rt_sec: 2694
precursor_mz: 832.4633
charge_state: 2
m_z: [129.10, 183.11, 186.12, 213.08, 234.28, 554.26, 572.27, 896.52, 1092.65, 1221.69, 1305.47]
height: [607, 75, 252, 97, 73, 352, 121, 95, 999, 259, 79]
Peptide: EQGKEPVFYLIGRK
How sure: possible
Lower-ranked matches: nothing close
Fragment assignments: 896.52 [y7]; 1092.65 [y9]; 1221.69 [y10]; 572.27 [b5]; 129.10 [y1-H2O]; 554.26 [b5-H2O]; 186.12 [int GK]

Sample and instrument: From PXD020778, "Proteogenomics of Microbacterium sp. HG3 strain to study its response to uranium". Species: Microbacterium sp. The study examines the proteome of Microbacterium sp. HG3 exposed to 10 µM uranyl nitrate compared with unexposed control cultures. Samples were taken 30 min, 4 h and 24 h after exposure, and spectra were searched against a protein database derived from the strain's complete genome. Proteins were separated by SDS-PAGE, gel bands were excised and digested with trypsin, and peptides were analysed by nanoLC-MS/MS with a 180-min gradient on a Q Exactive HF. Peptides were produced with trypsin as the protease. The peptides were measured on Q Exactive HF.